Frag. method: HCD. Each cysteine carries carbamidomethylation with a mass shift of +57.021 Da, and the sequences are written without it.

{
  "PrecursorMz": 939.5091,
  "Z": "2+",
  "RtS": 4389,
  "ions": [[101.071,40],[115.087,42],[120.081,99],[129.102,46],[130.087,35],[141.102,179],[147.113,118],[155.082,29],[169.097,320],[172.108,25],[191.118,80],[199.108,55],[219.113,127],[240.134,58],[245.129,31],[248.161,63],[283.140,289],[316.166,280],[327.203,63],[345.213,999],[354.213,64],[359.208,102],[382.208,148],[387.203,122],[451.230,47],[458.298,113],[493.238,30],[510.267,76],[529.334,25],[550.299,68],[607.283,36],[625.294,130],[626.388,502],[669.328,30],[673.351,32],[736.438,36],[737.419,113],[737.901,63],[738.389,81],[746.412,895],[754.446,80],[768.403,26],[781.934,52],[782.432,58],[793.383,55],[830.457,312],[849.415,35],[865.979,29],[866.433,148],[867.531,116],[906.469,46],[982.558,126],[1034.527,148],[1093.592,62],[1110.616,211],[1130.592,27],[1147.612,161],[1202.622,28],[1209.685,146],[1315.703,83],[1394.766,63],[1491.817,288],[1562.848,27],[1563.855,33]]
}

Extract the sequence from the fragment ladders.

The uncharged mass of the precursor at m/z 939.5091 (2+) is 1877.004 Da.

y ladder as read from the C-terminus, with water plus a proton (19.018) as the base:
y1 147.113: +128.095 = K
y2 248.161: +101.048 = T
y3 345.213: +97.052 = P
y4 458.298: +113.085 = L/I
y5 529.334: +71.036 = A
y6 626.388: +97.054 = P
y7 754.446: +128.058 = Q
y8 867.531: +113.085 = L/I
y9 982.558: +115.027 = D
y10 1110.616: +128.058 = Q
y11 1209.685: +99.069 = V
y13 1394.766: +185.081 = a gap consistent with A + N, or G + Q
y14 1491.817: +97.051 = P
y15 1562.848: +71.031 = A
The whole peptide (MH+) lies 315.16 above the last y ion, matching a gap that this step does not resolve

b ions in order from the N-terminus, measured from a proton (1.007):
b2 219.113: +218.106 = a gap consistent with A + F
b3 316.166: +97.053 = P
b4 387.203: +71.037 = A
b? 768.403: +381.200 = a gap that this step does not resolve

From these steps alone: [218.106 Da]PAP[185.081 Da]VQDLQPALPTK. L stands for leucine or isoleucine, which have the same mass.

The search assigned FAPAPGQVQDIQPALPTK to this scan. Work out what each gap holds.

218.106 = FA (calculated 218.106)
185.081 = GQ (calculated 185.080)
The whole peptide comes to 1877.005 Da, against 1877.004 measured.

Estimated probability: 99%
Fragment ions: 101.071 = immonium Q | 120.081 = immonium F | 129.102 = y1-H2O | 130.087 = y1-NH3 | 141.102 = int(AP-CO) | 147.113 = y1 | 155.082 = int(PG) | 169.097 = int(AP) | 191.118 = a2 | 199.108 = int(PT) | 219.113 = b2 | 240.134 = int(APA) | 248.161 = y2 | 283.140 = int(PGQ) | 316.166 = b3 | 327.203 = y3-H2O | 345.213 = y3 | 359.208 = a4 | 382.208 = int(PGQV) | 387.203 = b4 | 451.230 = int(PAPGQ) | 458.298 = y4 | 510.267 = int(PGQVQ) | 529.334 = y5 | 550.299 = int(PAPGQV) | 625.294 = int(PGQVQD) | 626.388 = y6 | 736.438 = y7-H2O | 737.419 = y7-NH3 | 737.901 = y14-NH3++ | 746.412 = y14++ | 754.446 = y7 | 768.403 = b8 | 781.934 = y15++ | 782.432 = y15++ iso1 | 830.457 = y16++ | 865.979 = y17++ | 867.531 = y8 | 982.558 = y9 | 1093.592 = y10-NH3 | 1110.616 = y10 | 1209.685 = y11 | 1394.766 = y13 | 1491.817 = y14 | 1562.848 = y15 | 1563.855 = y15 iso1